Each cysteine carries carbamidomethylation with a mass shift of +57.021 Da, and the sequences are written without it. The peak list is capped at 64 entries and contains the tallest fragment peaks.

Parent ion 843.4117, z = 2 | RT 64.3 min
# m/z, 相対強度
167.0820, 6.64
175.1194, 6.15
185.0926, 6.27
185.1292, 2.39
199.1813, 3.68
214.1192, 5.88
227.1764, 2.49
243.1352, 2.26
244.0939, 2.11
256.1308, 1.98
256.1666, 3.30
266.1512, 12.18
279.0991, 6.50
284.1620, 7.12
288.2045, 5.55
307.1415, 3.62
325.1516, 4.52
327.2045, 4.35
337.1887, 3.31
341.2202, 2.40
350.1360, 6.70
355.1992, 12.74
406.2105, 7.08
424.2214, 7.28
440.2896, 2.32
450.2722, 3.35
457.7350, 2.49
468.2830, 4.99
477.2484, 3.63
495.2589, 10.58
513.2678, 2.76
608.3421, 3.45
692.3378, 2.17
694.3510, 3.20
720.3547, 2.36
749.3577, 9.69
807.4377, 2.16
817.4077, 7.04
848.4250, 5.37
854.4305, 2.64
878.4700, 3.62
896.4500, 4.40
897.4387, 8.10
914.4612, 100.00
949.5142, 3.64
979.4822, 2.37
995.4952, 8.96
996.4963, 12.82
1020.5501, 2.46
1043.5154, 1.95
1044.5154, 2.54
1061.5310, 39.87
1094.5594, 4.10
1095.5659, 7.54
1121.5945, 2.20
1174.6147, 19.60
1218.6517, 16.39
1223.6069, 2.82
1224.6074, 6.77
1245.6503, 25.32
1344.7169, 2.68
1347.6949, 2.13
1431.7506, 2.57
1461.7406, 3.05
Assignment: YDALEVFVGSGTSGQR (fairly high)
Calculated mass: 1684.8057 Da | Precursor error: +1.9 ppm | Bond coverage: 9 of 15 | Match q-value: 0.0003 | From protein: Procollagen C-endopeptidase enhancer 1 (PCOLCE, A0A6J2EF69) | Position in protein: 91-106 | Residues the ladder does not order: Y1-D2, S10-Q15
Assigned peaks:
* 175.1194 = y1
* 279.0991 = b2
* 350.1360 = b3
* 692.3378 = y7
* 749.3577 = y8
* 848.4250 = y9
* 995.4952 = y10
* 1094.5594 = y11
* 1223.6069 = y12

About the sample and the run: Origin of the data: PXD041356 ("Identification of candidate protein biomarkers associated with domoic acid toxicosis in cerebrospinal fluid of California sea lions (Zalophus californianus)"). The specimen is from Zalophus californianus. Proteomics of cerebrospinal fluid from stranded California sea lions to find candidate biomarkers of domoic acid toxicosis. Animals were grouped as acute toxicosis (n=8), chronic toxicosis (n=19) or no toxicosis (n=13), with 40 post-mortem CSF samples analysed label-free. Recorded for this sample: material: cerebrospinal fluid; setting: stranded animals in rehabilitation, collected post-mortem. Digestion: trypsin. Data acquired on Orbitrap Fusion Lumos.